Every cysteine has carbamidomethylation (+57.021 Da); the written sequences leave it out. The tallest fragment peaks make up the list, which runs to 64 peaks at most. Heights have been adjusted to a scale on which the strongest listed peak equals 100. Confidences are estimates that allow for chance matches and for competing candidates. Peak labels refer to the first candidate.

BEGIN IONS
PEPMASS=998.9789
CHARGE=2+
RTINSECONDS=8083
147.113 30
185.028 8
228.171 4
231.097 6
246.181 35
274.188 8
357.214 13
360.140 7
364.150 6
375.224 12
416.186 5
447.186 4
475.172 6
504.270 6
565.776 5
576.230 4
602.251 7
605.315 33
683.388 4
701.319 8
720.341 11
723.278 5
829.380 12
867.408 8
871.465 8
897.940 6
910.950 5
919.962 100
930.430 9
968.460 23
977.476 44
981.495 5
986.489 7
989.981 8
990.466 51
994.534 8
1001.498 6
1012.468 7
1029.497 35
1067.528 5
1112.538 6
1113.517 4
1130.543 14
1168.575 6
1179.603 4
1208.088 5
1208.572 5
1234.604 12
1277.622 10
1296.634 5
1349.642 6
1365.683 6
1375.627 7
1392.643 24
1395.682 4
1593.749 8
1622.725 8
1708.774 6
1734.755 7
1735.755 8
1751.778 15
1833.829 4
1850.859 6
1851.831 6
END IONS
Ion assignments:
147.113,y1 +K
246.181,y2 +V
375.224,y3 +E
504.270,y4 +E
605.315,y5 +T
720.341,y6 +D
867.408,y7 +F
968.460,y8 +T
1067.528,y9 +V
1168.575,y10 +T
1296.634,y11 +Q
919.962,y16(2+)
416.186,b3 +[Carbamyl]-DTR
602.251,b5 +GE
701.319,b6 +V
829.380,b7 +Q
930.430,b8 +T
1029.497,b9 +V
1130.543,b10 +T
565.776,b10(2+)
1277.622,b11 +F
1392.643,b12 +D
1622.725,b14 +TE
1751.778,b15 +E
1850.859,b16 +V
228.171,y2-18
357.214,y3-18
910.950,y16-18(2+)
1012.468,b9-17
1112.538,b10-18
1113.517,b10-17
1375.627,b12-17
1734.755,b15-17
1833.829,b16-17
1001.498,a9
989.981,precursor-18(2+)
990.466,precursor-17(2+)
231.097,int(TE)
360.140,int(TEE)
364.150,int(TFD)
1735.755,b15-17 iso1
Peptide: [Carbamyl]-DTRGEVQTVTFDTEEVK (confident)
Modifications: carbamylation on the N-terminus
Molecular formula: C83H133N23O34
Precursor neutral mass: 1995.943 Da
Order not fixed by the main ion series: T2-R3, G4-E5

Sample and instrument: This one is from Homo sapiens. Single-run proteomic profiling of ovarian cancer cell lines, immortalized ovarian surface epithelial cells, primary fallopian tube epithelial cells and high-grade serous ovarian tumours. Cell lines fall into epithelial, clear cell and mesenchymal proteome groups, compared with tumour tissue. Experimental condition: material: high-grade serous ovarian tumour tissue; clinical group: high-grade serous ovarian cancer. Peptides were produced with trypsin as the protease. Fragmented using HCD.